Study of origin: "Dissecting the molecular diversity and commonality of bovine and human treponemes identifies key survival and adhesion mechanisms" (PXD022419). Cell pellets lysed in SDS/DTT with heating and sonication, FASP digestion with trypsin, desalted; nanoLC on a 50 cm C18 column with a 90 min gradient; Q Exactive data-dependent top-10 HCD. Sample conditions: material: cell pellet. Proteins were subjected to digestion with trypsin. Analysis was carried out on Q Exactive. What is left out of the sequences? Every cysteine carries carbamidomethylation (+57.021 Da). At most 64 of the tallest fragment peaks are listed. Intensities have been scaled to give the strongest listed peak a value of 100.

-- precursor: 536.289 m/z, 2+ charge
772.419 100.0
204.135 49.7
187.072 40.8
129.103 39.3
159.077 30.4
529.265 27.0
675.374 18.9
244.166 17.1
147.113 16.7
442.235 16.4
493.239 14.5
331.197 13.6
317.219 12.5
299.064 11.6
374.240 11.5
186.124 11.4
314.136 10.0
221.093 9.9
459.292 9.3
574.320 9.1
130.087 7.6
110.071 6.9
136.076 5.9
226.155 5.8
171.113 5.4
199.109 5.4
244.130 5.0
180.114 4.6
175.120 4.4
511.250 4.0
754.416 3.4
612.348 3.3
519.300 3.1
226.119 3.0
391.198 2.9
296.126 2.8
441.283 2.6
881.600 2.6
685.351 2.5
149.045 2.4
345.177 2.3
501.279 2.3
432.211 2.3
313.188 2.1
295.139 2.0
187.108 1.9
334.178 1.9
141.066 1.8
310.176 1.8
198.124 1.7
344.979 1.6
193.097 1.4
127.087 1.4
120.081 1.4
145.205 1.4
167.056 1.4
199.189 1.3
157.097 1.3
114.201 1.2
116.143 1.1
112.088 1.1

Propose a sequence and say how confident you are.
DALPTDKSPK
Match probability: 0.99

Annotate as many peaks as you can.
129.10  y1-H2O
130.09  y1-NH3
147.11  y1
159.08  a2
171.11  int. PT-CO
187.07  b2
199.11  int. PT
226.16  y2-H2O
244.13  int. DK
244.17  y2
296.13  int. PTD-H2O
313.19  y3-H2O
314.14  int. PTD
331.20  y3
345.18  int. TDK
432.21  int. TDKS
441.28  y4-H2O
459.29  y4
529.27  int. PTDKS
574.32  y5
675.37  y6
754.42  y7-H2O
772.42  y7

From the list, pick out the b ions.
b2.